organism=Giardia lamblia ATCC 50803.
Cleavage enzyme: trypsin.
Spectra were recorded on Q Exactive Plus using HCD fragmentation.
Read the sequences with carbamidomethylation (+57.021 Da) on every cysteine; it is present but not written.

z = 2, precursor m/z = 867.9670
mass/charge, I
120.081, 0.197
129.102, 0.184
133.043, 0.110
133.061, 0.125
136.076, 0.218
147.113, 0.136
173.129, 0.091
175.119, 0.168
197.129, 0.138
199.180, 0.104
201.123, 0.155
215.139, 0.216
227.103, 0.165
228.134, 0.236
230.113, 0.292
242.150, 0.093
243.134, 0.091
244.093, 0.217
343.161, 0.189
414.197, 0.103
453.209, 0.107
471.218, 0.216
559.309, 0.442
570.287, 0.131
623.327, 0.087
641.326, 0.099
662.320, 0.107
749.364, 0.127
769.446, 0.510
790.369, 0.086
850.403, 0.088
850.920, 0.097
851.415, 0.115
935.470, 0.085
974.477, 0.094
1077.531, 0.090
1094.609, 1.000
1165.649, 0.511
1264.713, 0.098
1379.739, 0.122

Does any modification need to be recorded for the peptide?
No modifications to list.

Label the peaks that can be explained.
129.102 y1-H2O, 147.113 y1, 173.129 int TV-CO, 197.129 int VP, 201.123 int TV, 227.103 int PE, 228.134 b3, 244.093 int QD, 343.161 int VQD, 414.197 int QDVA, 453.209 b5-H2O, 471.218 b5, 559.309 y5, 570.287 b6, 641.326 b7, 769.446 y7, 1094.609 y10, 1165.649 y11, 1264.713 y12, 1379.739 y13

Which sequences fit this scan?
1. AGVQDVAPEVPLPDTVK	0.99

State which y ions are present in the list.
y1, y5, y7, y10, y11, y12 and y13.

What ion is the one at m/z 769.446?
You are looking at y7 at m/z 769.446, which corresponds to the last 7 residues (PLPDTVK), charge 1+.

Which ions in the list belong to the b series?
b3, b5, b6 and b7.

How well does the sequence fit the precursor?
The deviation from the calculated m/z of 867.9673 is -0.3 ppm.